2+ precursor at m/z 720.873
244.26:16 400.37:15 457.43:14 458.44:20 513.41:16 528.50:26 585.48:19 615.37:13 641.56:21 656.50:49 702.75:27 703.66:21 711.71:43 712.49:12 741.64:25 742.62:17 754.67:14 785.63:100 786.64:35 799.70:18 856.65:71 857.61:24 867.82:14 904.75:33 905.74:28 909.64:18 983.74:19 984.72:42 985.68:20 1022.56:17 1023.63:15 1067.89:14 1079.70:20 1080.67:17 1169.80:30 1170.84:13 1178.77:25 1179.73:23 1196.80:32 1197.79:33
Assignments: 785.63 y6; 856.65 y7; 656.50 b6; 711.71 p-H2O++; 984.72 y8; 786.64 y6 isotope; 1169.80 b10; 857.61 y7 isotope; 458.44 y3; 985.68 y8 isotope; 983.74 b9; 585.48 b5; 457.43 b4; 1170.84 b10 isotope
Assignment: VDELQAPVMWPR (high, 90%)
Mods: none
Chemical formula: C65H101N17O18S
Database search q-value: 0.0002
Neutral mass: 1439.731 Da
Order not shown by the fragments: V1-L4, P7-M9, P11-R12

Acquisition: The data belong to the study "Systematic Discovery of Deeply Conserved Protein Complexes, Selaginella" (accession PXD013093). Source organism: Selaginella moellendorffii. Recorded for this sample: run type: fraction series; material: green tissue; extract: native protein extract, size exclusion chromatography; fraction: SEC fraction 05. Digestion protease: trypsin. Analysis was carried out on Orbitrap Fusion Lumos. Fragment masses are of low resolution, good to about 0.5 m/z.